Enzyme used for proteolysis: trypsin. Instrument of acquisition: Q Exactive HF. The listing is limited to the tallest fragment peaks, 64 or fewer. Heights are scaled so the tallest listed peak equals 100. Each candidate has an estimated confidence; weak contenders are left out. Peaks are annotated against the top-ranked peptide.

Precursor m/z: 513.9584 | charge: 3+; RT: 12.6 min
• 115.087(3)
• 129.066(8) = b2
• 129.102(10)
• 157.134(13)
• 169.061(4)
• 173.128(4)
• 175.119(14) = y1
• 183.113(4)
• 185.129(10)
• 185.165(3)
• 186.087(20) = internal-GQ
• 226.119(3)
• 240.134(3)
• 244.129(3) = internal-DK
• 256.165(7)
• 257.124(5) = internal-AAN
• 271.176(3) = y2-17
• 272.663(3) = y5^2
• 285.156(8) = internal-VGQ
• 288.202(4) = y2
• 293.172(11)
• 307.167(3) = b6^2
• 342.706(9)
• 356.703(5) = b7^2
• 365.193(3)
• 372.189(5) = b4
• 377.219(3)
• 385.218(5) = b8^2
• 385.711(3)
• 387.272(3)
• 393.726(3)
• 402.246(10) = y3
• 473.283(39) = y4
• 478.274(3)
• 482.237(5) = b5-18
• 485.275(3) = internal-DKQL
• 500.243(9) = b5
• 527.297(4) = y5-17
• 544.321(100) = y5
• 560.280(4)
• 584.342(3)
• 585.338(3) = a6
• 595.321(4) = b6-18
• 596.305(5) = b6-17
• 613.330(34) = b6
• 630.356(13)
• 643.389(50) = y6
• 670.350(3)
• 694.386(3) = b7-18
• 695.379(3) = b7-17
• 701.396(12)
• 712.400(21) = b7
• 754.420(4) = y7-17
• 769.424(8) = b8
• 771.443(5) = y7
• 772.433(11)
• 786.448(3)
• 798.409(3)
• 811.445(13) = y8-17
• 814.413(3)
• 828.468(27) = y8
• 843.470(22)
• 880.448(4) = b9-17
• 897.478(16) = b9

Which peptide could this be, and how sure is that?
GADKQLVGQVAANIR (confident, 99%)

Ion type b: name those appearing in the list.
b2, b4, b5, b6, b7, b8 and b9.

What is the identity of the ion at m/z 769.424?
The ion at m/z 769.424 is b8, corresponding to the first 8 residues (GADKQLVG), charge 1+.

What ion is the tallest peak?
At m/z 544.321 the ion is y5, which denotes the last 5 residues (AANIR), charge 1+.